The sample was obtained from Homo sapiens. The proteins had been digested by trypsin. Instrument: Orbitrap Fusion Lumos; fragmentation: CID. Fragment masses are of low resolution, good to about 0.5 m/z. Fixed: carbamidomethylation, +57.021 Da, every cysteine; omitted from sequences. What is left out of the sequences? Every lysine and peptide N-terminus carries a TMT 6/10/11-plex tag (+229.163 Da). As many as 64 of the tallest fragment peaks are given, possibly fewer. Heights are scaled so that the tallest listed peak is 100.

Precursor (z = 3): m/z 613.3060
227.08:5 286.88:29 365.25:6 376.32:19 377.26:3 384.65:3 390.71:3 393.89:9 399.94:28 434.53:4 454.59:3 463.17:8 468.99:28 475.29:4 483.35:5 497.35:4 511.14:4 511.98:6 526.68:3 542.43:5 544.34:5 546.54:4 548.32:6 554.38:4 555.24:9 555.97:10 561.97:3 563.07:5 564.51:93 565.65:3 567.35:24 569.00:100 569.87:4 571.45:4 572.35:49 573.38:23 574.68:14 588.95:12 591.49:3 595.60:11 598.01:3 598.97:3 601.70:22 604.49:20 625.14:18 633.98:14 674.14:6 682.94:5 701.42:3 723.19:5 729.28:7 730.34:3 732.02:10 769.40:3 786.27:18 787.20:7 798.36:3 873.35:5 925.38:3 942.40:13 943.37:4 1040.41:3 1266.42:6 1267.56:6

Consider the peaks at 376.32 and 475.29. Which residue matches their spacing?
Spacing 98.97 -> valine (V), residue mass 99.07.

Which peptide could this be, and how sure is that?
EANANGSS(+79.97)PEPVK [0.98]

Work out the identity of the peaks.
286.88,y3(2+)
376.32,y1
377.26,y1 13C
393.89,b6(2+)
399.94,y5(2+)
475.29,y2
483.35,y6(2+)
526.68,y7(2+)
544.34,b3
554.38,y3-H2O
555.24,y8(2+) or y3-NH3
569.00,b9(2+)
572.35,y3
573.38,y3 13C
598.97,y10-H3PO4(2+)
625.14,b10-H2O(2+) or b10-NH3(2+)
633.98,b10(2+)
701.42,y4
729.28,b5
730.34,b5 13C
732.02,b12(2+) or y12-NH3(2+)
786.27,b6
787.20,b6 13C
798.36,y5
873.35,b7
942.40,b8-H3PO4
943.37,b8-H3PO4 13C
1040.41,b8
1266.42,b10
1267.56,b10 13C

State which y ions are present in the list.
y1, y2, y3, y4, y5, y6 and y7.

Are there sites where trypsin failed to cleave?
No site was missed.